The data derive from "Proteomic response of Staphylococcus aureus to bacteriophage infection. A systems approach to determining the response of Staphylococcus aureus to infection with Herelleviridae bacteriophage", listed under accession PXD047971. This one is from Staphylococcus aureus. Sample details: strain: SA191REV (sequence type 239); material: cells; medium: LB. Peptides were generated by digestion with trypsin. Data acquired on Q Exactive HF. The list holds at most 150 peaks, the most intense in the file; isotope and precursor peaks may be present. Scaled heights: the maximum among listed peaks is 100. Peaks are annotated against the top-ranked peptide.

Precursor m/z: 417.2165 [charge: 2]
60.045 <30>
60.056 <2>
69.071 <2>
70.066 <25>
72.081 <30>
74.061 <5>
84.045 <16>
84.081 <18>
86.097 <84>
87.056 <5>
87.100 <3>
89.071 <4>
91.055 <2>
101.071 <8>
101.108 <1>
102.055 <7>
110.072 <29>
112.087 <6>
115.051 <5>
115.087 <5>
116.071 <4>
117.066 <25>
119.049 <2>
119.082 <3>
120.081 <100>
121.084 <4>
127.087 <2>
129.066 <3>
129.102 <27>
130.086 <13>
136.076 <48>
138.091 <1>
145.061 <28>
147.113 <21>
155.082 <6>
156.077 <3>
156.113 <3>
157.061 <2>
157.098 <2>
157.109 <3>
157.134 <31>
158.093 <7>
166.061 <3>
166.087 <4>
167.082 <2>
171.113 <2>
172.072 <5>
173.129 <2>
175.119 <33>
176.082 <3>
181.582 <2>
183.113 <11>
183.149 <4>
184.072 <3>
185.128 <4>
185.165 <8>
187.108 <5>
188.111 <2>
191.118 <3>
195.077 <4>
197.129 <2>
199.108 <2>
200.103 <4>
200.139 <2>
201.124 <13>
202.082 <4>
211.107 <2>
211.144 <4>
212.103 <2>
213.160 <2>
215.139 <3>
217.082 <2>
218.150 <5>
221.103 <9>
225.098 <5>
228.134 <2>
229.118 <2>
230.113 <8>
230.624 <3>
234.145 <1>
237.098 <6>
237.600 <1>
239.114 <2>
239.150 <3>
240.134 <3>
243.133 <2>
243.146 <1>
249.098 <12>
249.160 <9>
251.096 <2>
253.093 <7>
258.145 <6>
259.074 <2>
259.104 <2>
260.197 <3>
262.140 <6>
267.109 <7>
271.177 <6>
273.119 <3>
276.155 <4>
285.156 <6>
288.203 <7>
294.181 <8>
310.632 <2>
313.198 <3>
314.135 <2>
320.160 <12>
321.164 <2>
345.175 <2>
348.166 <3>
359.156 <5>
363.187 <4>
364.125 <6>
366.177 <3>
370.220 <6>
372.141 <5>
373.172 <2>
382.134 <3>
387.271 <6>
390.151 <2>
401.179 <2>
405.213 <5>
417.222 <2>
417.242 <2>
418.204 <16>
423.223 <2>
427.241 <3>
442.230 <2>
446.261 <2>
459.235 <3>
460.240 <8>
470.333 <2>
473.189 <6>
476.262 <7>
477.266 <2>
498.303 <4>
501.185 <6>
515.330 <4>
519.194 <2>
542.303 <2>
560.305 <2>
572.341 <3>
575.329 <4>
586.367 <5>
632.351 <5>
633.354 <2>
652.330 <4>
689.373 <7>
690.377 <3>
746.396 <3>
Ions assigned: 60.045 -> a1+, 70.066 -> imm(P), 72.081 -> imm(V), 112.087 -> imm(R-NH3), 117.066 -> a2+, 120.081 -> imm(F), 121.084 -> imm(F) isotope, 145.061 -> b2+, 166.087 -> y1+, 172.072 -> internal GGG, 184.072 -> b3-H2O+, 202.082 -> b3+, 259.104 -> b4+, 313.198 -> internal GVR, 320.160 -> y3+, 321.164 -> y3+ isotope, 370.220 -> internal GGVR, 459.235 -> y4-NH3+, 476.262 -> y4+, 477.266 -> y4+ isotope, 575.329 -> y5+, 632.351 -> y6+, 633.354 -> y6+ isotope, 689.373 -> y7+, 690.377 -> y7+ isotope, 746.396 -> y8+
Call: SGGGVRPGF, probable, 95%
Calculated monoisotopic mass: 832.4192 Da | Share of listed intensity explained: 30% | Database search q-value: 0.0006 | Protein's organism: Staphylococcus aureus | Precursor neutral mass: 832.418 Da | Termini: one end was not made by the enzyme